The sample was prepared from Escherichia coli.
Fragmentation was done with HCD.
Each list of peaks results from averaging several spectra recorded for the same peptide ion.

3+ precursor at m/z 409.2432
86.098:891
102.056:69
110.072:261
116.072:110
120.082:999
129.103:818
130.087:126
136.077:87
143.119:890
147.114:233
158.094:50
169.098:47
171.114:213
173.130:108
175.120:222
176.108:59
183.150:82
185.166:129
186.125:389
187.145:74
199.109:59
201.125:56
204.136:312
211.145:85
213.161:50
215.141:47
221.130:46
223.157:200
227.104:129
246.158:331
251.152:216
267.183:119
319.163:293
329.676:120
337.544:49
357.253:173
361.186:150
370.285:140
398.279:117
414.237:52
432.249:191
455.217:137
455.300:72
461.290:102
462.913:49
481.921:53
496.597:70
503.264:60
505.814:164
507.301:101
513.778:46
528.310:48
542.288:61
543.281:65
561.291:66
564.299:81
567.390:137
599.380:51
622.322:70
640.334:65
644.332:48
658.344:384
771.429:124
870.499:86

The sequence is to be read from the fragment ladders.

The precursor is at m/z 409.2432, its charge is 3+, and its neutral mass is 1224.708 Da.

y ladder (C-terminus first), start = water + proton (19.018):
y1 147.114: +128.096 = K
y2 204.136: +57.022 = G
y3 319.163: +115.027 = possibly D
y4 432.249: +113.086 = L/I
y5 561.291: +129.042 = E
y6 658.344: +97.053 = P
y7 771.429: +113.085 = L/I
y8 870.499: +99.070 = V
Step from the last y ion to MH+: 355.22 = an unassigned stretch

Series: b; read from: N-terminus; start: a proton (1.007):
b2 171.114: +170.107 = a gap, perhaps A + V, or G + L/I
b 455.300: +284.186 = a gap, perhaps K + R

Given the precursor mass, the b ion at 171.114 and the y ion at 870.499 break bonds that are 185.11 apart: a gap, perhaps G + K

These singly charged ions give only part of the sequence: [170.107 Da][185.11 Da]VLPEL[115.027 Da]GK. L stands for leucine or isoleucine, which have the same mass.

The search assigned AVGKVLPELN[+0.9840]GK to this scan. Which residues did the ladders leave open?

Gap 170.107 -> AV (170.106)
Gap 185.11 -> GK (185.116)
Gap 115.027 -> N[+0.9840] (115.027)
Whole peptide: calculated 1224.708 Da, measured 1224.708.

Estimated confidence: almost certain
Fragment assignments:
immonium L/I	86.098
immonium E	102.056
y1-18	129.103
y1-17	130.087
a2	143.119
y1	147.114
b2	171.114
y2-18	186.125
y2	204.136
y3	319.163
y6^2	329.676
int(GKVL)	398.279
y4-18	414.237
y4	432.249
int(PELN[+0.9840])	455.217
b5	455.300
y10^2	528.310
y5-18	543.281
y5	561.291
y6-18	640.334
y6	658.344
y7	771.429
y8	870.499